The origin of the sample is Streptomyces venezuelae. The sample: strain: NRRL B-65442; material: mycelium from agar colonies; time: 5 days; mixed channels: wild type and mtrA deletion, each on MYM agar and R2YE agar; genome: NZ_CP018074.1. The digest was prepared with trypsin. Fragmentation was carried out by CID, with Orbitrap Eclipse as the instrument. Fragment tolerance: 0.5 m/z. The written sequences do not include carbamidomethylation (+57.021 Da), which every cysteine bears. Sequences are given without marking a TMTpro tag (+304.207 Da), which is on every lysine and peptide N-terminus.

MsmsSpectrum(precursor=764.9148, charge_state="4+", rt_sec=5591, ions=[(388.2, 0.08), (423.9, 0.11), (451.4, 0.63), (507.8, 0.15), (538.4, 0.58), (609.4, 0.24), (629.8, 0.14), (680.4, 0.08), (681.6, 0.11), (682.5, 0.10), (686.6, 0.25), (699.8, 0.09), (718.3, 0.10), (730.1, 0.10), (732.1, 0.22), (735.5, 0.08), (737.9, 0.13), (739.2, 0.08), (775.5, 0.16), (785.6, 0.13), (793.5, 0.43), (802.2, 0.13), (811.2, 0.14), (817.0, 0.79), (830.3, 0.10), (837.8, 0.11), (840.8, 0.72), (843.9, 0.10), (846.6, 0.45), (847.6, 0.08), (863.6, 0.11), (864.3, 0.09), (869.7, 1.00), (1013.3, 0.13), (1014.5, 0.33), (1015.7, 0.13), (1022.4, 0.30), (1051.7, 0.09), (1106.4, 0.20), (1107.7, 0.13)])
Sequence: LVEEAPAPFLSEAQNAELYAASK
Certainty: probable
Modifications: only the fixed ones
Formula: C126[13C]14H220N28[15N]4O43
Precursor mass error: -2.0 ppm
Explained intensity: 42%
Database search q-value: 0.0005
Source protein: biotin carboxylase (DEJ50_20395, A0A5P2D9K8)
Protein positions: 237-259
Organism: Streptomyces venezuelae
Measured neutral mass: 3055.630 Da
Order taken from the database: L1-E4, P6-A7, P8-L10, Q14-L18
Annotated peaks:
m/z 451.4: y1
m/z 538.4: y2
m/z 609.4: y3
m/z 680.4: y4
m/z 735.5: y11++
m/z 843.9: y13++
m/z 1022.4: y16++
m/z 1106.4: y18++
m/z 775.5: b4
m/z 846.6: b5
m/z 1014.5: b7
m/z 730.1: b11++
m/z 830.3: b13++
m/z 1107.7: b18++
m/z 785.6: b12-H2O++
m/z 847.6: b5 isotope
m/z 1015.7: b7 isotope